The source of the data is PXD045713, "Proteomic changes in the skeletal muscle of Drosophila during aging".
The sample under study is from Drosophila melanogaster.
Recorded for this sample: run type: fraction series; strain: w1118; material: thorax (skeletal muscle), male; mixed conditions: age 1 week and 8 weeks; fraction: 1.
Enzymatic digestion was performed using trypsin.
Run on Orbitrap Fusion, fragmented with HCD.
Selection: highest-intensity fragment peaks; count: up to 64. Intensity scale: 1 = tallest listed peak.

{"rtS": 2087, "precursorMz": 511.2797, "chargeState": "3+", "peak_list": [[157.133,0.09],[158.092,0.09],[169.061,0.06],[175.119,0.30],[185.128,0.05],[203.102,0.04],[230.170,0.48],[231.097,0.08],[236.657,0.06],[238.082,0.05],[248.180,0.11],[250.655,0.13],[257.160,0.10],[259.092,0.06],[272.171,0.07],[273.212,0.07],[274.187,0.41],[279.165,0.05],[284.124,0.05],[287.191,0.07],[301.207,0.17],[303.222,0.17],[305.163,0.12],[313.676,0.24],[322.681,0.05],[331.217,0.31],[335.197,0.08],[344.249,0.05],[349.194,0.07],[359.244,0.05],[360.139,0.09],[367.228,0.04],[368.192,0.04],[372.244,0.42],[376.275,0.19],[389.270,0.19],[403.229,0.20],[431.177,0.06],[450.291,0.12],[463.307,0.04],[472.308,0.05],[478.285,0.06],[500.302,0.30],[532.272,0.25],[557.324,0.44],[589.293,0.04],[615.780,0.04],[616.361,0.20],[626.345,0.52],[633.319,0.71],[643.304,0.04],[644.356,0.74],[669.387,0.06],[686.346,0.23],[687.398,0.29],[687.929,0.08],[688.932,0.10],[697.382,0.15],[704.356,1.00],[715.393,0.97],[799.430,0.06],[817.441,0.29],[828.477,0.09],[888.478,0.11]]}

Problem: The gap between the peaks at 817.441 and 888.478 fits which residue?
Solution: A difference of 71.037 is observed; it matches alanine (A), residue mass 71.037.

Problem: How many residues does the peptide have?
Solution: Residue count: 13.

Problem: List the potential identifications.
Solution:
1. [TMT6plex]-AAQGSALATEEVR	very strong

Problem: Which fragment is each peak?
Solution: 704.356: y6 | 715.393: b6 | 644.356: b5 | 633.319: y5 | 626.345: b5-H2O | 230.170: intact tag | 557.324: b4 | 372.244: b2 | 274.187: y2 | 175.119: y1 | 500.302: b3 | 687.398: a6 | 817.441: y7 | 532.272: y4 | 686.346: y6-H2O | 403.229: y3 | 616.361: a5 | 301.207: b1 | 697.382: b6-H2O | 888.478: y8 | 257.160: y2-NH3 | 828.477: b7 | 157.133: internal AL-CO | 360.139: internal TEE | 158.092: y1-NH3 | 231.097: internal TE | 273.212: a1 | 799.430: y7-H2O | 259.092: internal EE | 431.177: internal ATEE | 344.249: a2 | 185.128: internal AL | 472.308: a3 | 203.102: internal TE-CO

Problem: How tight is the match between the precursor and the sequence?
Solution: -2.1 ppm, based on a calculated m/z of 511.2808.

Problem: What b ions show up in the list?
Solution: b1, b2, b3, b4, b5, b6 and b7.

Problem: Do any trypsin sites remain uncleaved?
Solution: None present.

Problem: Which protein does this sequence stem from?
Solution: Lamin-C (LamC, Q03427), residues 296 to 308.